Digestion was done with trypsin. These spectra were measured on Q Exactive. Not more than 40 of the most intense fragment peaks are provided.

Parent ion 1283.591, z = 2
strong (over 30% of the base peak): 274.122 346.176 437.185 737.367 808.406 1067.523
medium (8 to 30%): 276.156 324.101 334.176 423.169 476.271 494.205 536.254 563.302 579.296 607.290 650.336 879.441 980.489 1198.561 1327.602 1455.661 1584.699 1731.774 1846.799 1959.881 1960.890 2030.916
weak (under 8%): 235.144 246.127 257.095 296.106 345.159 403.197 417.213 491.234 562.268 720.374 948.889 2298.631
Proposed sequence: LC(+57.02)YVALDFEQEMSTAASSSSLEK
Posterior probability: 99%
Other candidates: nothing close
Mods: carbamidomethylation on C2 | Intensity explained: 84% | Residues the ladder does not order: L1-C2, S20-L21, E22-K23
Peak identities:
246.127,a2
274.122,b2
276.156,y2
296.106,C(+57.02)Y-CO internal
324.101,C(+57.02)Y internal
334.176,YVA internal
423.169,C(+57.02)YV internal
437.185,b3
476.271,y4
494.205,C(+57.02)YVA internal
536.254,b4
563.302,y5
579.296,a5
607.290,b5
650.336,y6
720.374,b6
737.367,y7
808.406,y8
879.441,y9
980.489,y10
1067.523,y11
1198.561,y12
1327.602,y13
1455.661,y14
1584.699,y15
1731.774,y16
1846.799,y17
1959.881,y18
2030.916,y19